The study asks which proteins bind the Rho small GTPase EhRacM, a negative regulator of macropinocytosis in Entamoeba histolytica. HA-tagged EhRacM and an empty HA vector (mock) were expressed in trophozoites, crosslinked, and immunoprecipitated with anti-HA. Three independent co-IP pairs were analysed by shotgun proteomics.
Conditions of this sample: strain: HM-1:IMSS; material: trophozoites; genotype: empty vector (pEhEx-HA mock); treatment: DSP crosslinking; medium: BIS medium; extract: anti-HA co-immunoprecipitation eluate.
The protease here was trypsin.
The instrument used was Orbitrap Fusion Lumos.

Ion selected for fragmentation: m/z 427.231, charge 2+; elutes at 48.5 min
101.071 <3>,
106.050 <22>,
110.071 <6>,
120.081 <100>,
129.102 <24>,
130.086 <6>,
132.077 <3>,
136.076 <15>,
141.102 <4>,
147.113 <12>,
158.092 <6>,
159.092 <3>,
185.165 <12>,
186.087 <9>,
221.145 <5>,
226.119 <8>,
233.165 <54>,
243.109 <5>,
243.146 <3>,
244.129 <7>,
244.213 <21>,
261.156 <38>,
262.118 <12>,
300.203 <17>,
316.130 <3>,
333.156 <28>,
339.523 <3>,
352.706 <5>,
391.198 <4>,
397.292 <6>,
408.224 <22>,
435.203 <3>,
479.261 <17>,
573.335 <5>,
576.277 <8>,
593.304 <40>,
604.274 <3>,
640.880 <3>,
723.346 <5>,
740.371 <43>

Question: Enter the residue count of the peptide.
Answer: 7 residues long.

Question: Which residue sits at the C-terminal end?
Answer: Lysine [K].

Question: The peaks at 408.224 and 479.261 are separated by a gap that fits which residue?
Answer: A difference of 71.037 is observed; it matches alanine (A), residue mass 71.037.

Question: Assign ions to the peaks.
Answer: 147.11 y1, 408.22 y3, 479.26 y4, 740.37 y6, 261.16 b2, 593.30 b5, 129.10 y1-H2O, 130.09 y1-NH3, 244.13 y2-NH3, 391.20 y3-NH3, 723.35 y6-NH3, 243.15 b2-H2O, 576.28 b5-NH3, 233.17 a2, 158.09 int NA-CO, 186.09 int NA, 262.12 int FN, 333.16 int FNA, 120.08 immonium F

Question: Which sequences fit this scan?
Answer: IFNAFNK (prob. 0.99)